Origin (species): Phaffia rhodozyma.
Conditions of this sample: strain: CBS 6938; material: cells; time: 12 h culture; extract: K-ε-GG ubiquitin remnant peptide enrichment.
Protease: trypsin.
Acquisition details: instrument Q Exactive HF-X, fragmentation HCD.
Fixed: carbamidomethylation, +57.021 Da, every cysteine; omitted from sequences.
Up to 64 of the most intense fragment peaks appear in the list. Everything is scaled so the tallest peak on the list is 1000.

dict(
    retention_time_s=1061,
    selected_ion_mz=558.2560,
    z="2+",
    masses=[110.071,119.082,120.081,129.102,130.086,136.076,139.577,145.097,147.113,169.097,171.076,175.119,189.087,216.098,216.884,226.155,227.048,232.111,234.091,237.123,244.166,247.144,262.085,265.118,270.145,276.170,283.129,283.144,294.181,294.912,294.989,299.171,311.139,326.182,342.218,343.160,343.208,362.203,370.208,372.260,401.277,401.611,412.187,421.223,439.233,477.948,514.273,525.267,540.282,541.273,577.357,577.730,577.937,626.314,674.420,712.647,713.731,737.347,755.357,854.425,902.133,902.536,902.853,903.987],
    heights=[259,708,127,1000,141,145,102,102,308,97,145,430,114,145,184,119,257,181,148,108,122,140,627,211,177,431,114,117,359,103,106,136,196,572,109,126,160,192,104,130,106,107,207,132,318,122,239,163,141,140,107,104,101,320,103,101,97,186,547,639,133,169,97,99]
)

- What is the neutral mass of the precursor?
  The neutral mass is 1114.497 Da, from (m/z − 1.00728) × 2.

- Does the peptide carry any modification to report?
  Nope.

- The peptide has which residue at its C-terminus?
  Lysine, K.

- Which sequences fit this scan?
  TCVETYNTK
Certainty: 0.99
Runners-up: none

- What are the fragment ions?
  y1-H2O 129.102, y1-NH3 130.086, immonium Y 136.076, y1 147.113, a2 234.091, b2 262.085, y3 362.203, y4 525.267, y5 626.314, y6-H2O 737.347, y6 755.357, y7 854.425

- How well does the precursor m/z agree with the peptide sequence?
  +0.9 ppm, based on a calculated m/z of 558.2555.

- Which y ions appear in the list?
  y1, y3, y4, y5, y6 and y7.

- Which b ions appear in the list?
  b2.